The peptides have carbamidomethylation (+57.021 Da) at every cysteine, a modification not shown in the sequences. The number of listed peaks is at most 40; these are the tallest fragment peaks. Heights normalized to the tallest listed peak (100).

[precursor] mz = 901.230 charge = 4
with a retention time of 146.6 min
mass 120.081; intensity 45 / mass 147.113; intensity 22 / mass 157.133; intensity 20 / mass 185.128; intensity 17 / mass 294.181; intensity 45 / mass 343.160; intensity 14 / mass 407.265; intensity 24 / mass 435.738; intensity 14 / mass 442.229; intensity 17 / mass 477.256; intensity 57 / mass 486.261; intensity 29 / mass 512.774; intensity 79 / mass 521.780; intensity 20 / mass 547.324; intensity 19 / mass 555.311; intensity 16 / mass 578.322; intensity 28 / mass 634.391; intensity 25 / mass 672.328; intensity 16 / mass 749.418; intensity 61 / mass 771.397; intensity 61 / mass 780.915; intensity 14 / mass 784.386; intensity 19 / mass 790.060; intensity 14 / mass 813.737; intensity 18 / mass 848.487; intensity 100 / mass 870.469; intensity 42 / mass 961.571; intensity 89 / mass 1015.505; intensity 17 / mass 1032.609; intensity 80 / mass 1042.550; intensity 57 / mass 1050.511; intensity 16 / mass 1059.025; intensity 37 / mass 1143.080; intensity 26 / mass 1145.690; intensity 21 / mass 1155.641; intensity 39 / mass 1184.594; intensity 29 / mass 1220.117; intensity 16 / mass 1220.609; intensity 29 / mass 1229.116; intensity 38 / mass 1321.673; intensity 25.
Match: DRGELTVVTALFNNQAYHSPATALAIVDNLLFK, 0.99
PTMs: none; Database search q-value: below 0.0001; From protein: Phospholipid-transporting ATPase ABCA3 (Abca3, Q8R420); Neutral mass: 3600.891 Da; Residues whose order the peaks leave open: D1-T6, F12-H18, P20-A23, N29-L30
Annotated peaks:
mass 120.081; intensity 45; annotation imm. F / mass 147.113; intensity 22; annotation y1 / mass 157.133; intensity 20; annotation int(AL-CO) / mass 185.128; intensity 17; annotation int(AL) / mass 294.181; intensity 45; annotation y2 / mass 343.160; intensity 14; annotation int(DNL) / mass 407.265; intensity 24; annotation y3 / mass 435.738; intensity 14; annotation b8^2 / mass 442.229; intensity 17; annotation int(IVDN) / mass 477.256; intensity 57; annotation b9-H2O^2 / mass 486.261; intensity 29; annotation b9^2 / mass 512.774; intensity 79; annotation b10-H2O^2 / mass 521.780; intensity 20; annotation b10^2 / mass 547.324; intensity 19; annotation ? / mass 555.311; intensity 16; annotation ? / mass 578.322; intensity 28; annotation b11^2 / mass 634.391; intensity 25; annotation y5 / mass 672.328; intensity 16; annotation b6 / mass 749.418; intensity 61; annotation y6 / mass 771.397; intensity 61; annotation b7 / mass 780.915; intensity 14; annotation ? / mass 784.386; intensity 19; annotation ? / mass 790.060; intensity 14; annotation ? / mass 813.737; intensity 18; annotation ? / mass 848.487; intensity 100; annotation y7 / mass 870.469; intensity 42; annotation b8 / mass 961.571; intensity 89; annotation y8 / mass 1015.505; intensity 17; annotation b18^2 / mass 1032.609; intensity 80; annotation y9 / mass 1042.550; intensity 57; annotation b10 / mass 1050.511; intensity 16; annotation b19-NH3^2 / mass 1059.025; intensity 37; annotation b19^2 / mass 1143.080; intensity 26; annotation ? / mass 1145.690; intensity 21; annotation y10 / mass 1155.641; intensity 39; annotation b11 / mass 1184.594; intensity 29; annotation b22-H2O^2 / mass 1220.117; intensity 16; annotation ? / mass 1220.609; intensity 29; annotation ? / mass 1229.116; intensity 38; annotation b23^2 / mass 1321.673; intensity 25; annotation ?.

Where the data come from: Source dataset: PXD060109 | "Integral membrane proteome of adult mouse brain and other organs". The sample was taken from Mus musculus. The sample: genotype: wild type; material: lung; extract: integral membrane fraction (carbonate-extracted); time: adult. Proteins were proteolysed with trypsin.